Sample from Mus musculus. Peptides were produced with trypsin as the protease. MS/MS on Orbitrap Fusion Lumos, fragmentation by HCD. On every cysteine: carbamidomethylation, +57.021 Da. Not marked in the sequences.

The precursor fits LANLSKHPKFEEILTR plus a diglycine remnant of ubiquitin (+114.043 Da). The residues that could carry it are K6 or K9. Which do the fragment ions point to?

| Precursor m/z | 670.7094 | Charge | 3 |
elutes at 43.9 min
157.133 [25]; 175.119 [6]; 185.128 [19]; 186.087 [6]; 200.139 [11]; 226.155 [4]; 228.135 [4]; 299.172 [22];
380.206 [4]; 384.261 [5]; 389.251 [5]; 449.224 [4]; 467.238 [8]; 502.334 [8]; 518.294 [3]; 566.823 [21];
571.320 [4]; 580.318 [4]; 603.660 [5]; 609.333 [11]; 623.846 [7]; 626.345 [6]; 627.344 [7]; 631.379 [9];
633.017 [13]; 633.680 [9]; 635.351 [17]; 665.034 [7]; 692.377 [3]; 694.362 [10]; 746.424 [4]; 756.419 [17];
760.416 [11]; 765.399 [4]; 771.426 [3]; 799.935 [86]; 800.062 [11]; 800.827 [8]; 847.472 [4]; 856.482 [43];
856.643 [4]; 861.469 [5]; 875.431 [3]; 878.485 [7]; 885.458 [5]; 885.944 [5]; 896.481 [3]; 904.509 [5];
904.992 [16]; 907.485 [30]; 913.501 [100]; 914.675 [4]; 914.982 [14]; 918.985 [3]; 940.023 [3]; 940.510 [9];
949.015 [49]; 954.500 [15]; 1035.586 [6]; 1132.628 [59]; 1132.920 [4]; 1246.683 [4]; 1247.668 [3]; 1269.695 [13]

K6 accounts for y9²⁺ at 566.823, y10²⁺ at 635.351 and y9 at 1132.628, which K9 cannot do. The modified residue is K6: LANLSK[GG]HPKFEEILTR.

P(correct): 0.99
Identified fragments: 175.12 (y1); 389.25 (y3); 502.33 (y4); 631.38 (y5); 760.42 (y6); 907.49 (y7); 1035.59 (y8); 518.29 (y8²⁺); 1132.63 (y9); 566.82 (y9²⁺); 1269.70 (y10); 635.35 (y10²⁺); 756.42 (y11²⁺); 799.94 (y12²⁺); 856.48 (y13²⁺); 571.32 (y13³⁺); 913.50 (y14²⁺); 609.33 (y14³⁺); 949.02 (y15²⁺); 633.02 (y15³⁺); 185.13 (b2); 299.17 (b3); 878.49 (b7); 626.35 (y10-H2O²⁺); 847.47 (y13-H2O²⁺); 904.99 (y14-NH3²⁺); 940.02 (y15-H2O²⁺); 940.51 (y15-NH3²⁺); 861.47 (b7-NH3); 157.13 (a2); 665.03 (precursor-NH3³⁺); 186.09 (int(AN)); 200.14 (int(NL-CO)); 226.16 (int(PK)); 228.14 (int(NL)); 380.21 (int(K[GG]H)); 449.22 (int(SK[GG]H-H2O)); 467.24 (int(SK[GG]H)); 580.32 (int(LSK[GG]H))